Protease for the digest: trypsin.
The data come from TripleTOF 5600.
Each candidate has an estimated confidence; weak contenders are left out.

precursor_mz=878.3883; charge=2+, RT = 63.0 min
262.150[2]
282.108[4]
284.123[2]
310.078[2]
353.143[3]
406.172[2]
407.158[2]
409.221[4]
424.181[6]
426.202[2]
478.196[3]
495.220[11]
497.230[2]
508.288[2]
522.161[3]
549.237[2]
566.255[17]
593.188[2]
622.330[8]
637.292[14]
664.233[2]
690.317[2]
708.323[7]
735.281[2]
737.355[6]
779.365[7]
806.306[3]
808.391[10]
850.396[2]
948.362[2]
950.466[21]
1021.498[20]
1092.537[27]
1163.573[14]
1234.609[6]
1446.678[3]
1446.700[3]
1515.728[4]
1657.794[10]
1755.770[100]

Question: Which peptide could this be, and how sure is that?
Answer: AAS[Phospho]PDAAAAAAADNVFSR, probability 99%

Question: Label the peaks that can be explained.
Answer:
262.15	y2
284.12	int PDA
310.08	b3
409.22	y3
424.18	b5-H3PO4
495.22	b6-H3PO4
497.23	int PDAAAA
508.29	y4
522.16	b5
566.26	b7-H3PO4
593.19	b6
622.33	y5
637.29	b8-H3PO4
664.23	b7
708.32	b9-H3PO4
737.36	y6
779.37	b10-H3PO4
806.31	b9
808.39	y7
850.40	b11-H3PO4
950.47	y9
1021.50	y10
1092.54	y11
1163.57	y12
1234.61	y13
1446.70	y15
1515.73	y16-H3PO4
1755.77	precursor

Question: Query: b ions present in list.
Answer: b3, b5, b6, b7 and b9.